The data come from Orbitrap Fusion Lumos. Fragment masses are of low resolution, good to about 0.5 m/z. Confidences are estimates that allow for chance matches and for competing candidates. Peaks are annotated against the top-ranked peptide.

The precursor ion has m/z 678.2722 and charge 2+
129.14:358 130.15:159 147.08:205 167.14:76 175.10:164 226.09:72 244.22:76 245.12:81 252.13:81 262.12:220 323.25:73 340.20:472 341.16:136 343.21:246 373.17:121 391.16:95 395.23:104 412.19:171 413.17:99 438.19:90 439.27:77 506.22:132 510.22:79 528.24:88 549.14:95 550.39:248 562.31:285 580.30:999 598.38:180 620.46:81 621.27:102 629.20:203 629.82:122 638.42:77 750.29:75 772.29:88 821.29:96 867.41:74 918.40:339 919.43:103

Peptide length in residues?
12 amino acid residues.

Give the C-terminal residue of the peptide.
K, that is, lysine.

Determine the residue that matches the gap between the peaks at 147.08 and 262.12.
That is a gap of 115.04, so it matches aspartate (D) (residue mass 115.03).

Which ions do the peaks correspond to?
[(147.08, "y1"), (262.12, "y2"), (391.16, "y3"), (506.22, "y4"), (621.27, "y5"), (750.29, "y6"), (821.29, "y7"), (918.40, "y8"), (550.39, "y9++"), (438.19, "b4"), (129.14, "y1-H2O"), (244.22, "y2-H2O"), (245.12, "y2-NH3"), (373.17, "y3-H2O"), (340.20, "b4-H3PO4"), (867.41, "b9-H3PO4"), (629.20, "parent-H3PO4++"), (919.43, "y8 13C")]

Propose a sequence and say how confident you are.
KGAT[+79.9663]PAEDDEDK
Assignment confidence: high
Close rivals: n/a

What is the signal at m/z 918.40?
It is y8 at m/z 918.40: the last 8 residues (PAEDDEDK), charge 1+.